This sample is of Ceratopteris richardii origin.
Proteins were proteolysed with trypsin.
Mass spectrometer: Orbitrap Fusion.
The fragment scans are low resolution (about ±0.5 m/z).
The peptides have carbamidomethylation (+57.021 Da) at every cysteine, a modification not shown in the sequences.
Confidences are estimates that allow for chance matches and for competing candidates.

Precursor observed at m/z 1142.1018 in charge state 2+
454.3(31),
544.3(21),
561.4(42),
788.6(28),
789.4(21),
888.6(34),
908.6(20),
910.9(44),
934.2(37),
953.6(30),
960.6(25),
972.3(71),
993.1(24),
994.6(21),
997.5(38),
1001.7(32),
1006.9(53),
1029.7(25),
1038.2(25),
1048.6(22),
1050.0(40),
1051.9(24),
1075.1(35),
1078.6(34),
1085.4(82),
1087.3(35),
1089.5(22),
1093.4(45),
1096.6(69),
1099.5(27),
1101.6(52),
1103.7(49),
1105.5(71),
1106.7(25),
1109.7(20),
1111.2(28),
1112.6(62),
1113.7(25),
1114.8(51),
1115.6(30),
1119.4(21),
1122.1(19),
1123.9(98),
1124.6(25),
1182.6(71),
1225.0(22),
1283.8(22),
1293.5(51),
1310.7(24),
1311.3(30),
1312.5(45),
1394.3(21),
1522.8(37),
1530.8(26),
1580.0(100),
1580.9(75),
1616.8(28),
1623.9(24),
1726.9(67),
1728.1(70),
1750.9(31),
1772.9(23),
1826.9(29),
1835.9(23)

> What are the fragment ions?
- 544.3: y(5)-NH3
- 561.4: y(5)
- 788.6: y(7)
- 972.3: y(9)
- 1006.9: y(19)++
- 1050.0: y(20)++
- 1085.4: y(10) or y(21)++
- 1101.6: b(11)
- 1182.6: y(11)
- 1310.7: y(12)
- 1522.8: y(14)
- 1580.0: y(15)
- 1580.9: y(15) isotope
- 1726.9: y(16)
- 1728.1: y(16) isotope
- 1835.9: b(18)

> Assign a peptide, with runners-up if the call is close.
IASGEVFGPDQPIALNLLGSER (confidence 99%)

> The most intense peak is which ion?
m/z 1580.0 represents y(15), namely the last 15 residues (GPDQPIALNLLGSER), charge 1+.